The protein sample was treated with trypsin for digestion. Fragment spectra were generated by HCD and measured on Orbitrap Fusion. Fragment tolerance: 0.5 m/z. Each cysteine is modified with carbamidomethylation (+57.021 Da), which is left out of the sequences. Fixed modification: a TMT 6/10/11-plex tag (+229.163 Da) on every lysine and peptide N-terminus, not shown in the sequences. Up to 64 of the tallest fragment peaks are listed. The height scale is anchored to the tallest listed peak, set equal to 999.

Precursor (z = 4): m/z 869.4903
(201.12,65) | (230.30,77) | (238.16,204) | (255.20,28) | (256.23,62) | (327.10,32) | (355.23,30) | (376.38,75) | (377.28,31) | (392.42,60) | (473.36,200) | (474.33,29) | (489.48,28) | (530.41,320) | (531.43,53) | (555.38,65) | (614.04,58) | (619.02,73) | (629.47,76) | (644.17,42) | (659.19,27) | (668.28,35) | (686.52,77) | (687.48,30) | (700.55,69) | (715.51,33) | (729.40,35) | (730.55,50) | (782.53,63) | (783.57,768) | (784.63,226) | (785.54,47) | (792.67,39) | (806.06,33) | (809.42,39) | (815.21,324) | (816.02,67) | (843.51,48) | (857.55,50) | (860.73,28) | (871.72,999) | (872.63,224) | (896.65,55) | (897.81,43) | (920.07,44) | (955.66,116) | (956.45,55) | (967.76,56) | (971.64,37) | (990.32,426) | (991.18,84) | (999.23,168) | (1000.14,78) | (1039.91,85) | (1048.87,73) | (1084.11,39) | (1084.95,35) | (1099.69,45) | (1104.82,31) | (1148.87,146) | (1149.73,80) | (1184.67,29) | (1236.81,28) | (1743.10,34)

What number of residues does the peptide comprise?
Length: 30 residues.

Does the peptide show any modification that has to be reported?
Modifications to report: none.

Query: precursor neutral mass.
3473.932 Da, calculated as (m/z − 1.00728) × 4.

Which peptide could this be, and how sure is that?
1) QTSAILQQHYGGDIPASVAELVALPGVGPK [99%]

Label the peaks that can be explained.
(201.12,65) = ? | (230.30,77) = ? | (238.16,204) = ? | (255.20,28) = ? | (256.23,62) = ? | (327.10,32) = ? | (355.23,30) = ? | (376.38,75) = y1 | (377.28,31) = ? | (392.42,60) = y6²⁺ | (473.36,200) = y2 | (474.33,29) = y2 13C | (489.48,28) = ? | (530.41,320) = y3 | (531.43,53) = y3 13C | (555.38,65) = ? | (614.04,58) = ? | (619.02,73) = b9²⁺ | (629.47,76) = y4 | (644.17,42) = ? | (659.19,27) = ? | (668.28,35) = ? | (686.52,77) = y5 | (687.48,30) = y5 13C | (700.55,69) = b10²⁺ | (715.51,33) = ? | (729.40,35) = ? | (730.55,50) = b5 | (782.53,63) = ? | (783.57,768) = y6 | (784.63,226) = y6 13C | (785.54,47) = ? | (792.67,39) = ? | (806.06,33) = ? | (809.42,39) = ? | (815.21,324) = b13²⁺ | (816.02,67) = ? | (843.51,48) = b6 | (857.55,50) = ? | (860.73,28) = ? | (871.72,999) = b14²⁺ | (872.63,224) = ? | (896.65,55) = y7 | (897.81,43) = ? | (920.07,44) = b15²⁺ | (955.66,116) = b16²⁺ | (956.45,55) = ? | (967.76,56) = y8 | (971.64,37) = b7 | (990.32,426) = b17-H2O²⁺ | (991.18,84) = ? | (999.23,168) = b17²⁺ | (1000.14,78) = ? | (1039.91,85) = ? | (1048.87,73) = ? | (1084.11,39) = b19²⁺ | (1084.95,35) = ? | (1099.69,45) = b8 | (1104.82,31) = ? | (1148.87,146) = b20²⁺ | (1149.73,80) = ? | (1184.67,29) = ? | (1236.81,28) = b9 | (1743.10,34) = ?

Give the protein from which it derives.
Endonuclease III-like protein 1 (NTHL1, P78549), residues 183 to 212.

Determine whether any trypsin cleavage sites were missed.
Missed cleavages: none.